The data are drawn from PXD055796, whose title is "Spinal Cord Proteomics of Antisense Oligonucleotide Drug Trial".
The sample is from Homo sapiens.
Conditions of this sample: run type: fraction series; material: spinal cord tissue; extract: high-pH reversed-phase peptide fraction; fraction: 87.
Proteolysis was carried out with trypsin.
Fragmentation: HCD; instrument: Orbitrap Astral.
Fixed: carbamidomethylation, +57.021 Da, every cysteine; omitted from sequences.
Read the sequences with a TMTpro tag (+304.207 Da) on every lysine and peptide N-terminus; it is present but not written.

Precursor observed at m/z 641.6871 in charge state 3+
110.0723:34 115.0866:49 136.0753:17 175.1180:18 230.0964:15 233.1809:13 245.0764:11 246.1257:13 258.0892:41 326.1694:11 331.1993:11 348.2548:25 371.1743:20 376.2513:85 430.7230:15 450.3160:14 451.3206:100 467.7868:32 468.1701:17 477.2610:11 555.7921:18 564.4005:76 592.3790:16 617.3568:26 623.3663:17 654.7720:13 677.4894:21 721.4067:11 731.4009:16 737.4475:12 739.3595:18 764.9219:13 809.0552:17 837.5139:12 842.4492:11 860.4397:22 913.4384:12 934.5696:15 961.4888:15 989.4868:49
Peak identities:
230.0964: internal PC-CO
258.0892: internal PC
348.2548: a1
371.1743: internal PCL
376.2513: b1
451.3206: y1
467.7868: y5++
564.4005: y2
617.3568: b4
677.4894: y3
731.4009: b5
837.5139: y4
860.4397: b6
934.5696: y5
961.4888: a7
989.4868: b7
Call: APSGNEEPCLLK
Estimated confidence: confident
Formula: C71[13C]14H141N17[15N]4O26S
Mass error: -1.8 ppm
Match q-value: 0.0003
Source protein: Filamin-C (FLNC, Q14315)
Organism: Homo sapiens
Observed mass: 1922.039 Da
Residues whose order the peaks leave open: P2-G4